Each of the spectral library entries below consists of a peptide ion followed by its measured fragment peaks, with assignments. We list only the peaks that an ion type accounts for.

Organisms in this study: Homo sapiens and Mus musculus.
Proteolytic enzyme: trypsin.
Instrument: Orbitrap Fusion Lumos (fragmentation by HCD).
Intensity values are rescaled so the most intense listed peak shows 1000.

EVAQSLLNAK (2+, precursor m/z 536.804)
147.113 : 172 y1
200.103 : 186 int. AQ
201.123 : 717 a2
211.108 : 115 b2-18
218.150 : 78 y2
228.134 : 28 int. LN
229.119 : 198 b2
282.145 : 119 b3-18
287.136 : 30 int. AQS
299.172 : 118 int. VAQ
300.156 : 62 b3
315.167 : 60 y3-17
332.193 : 239 y3
378.225 : 154 y7-18^2+
387.230 : 51 y7^2+
410.204 : 49 b4-18
413.744 : 46 y8-18^2+
414.236 : 67 y8-17^2+
422.748 : 36 y8^2+
428.251 : 43 y4-17
445.278 : 290 y4
497.236 : 63 b5-18
558.361 : 205 y5
610.320 : 43 b6-18
628.366 : 25 y6-17
645.393 : 1000 y6
756.427 : 270 y7-17
773.452 : 300 y7
827.463 : 84 y8-17
844.489 : 963 y8
How sure: 99%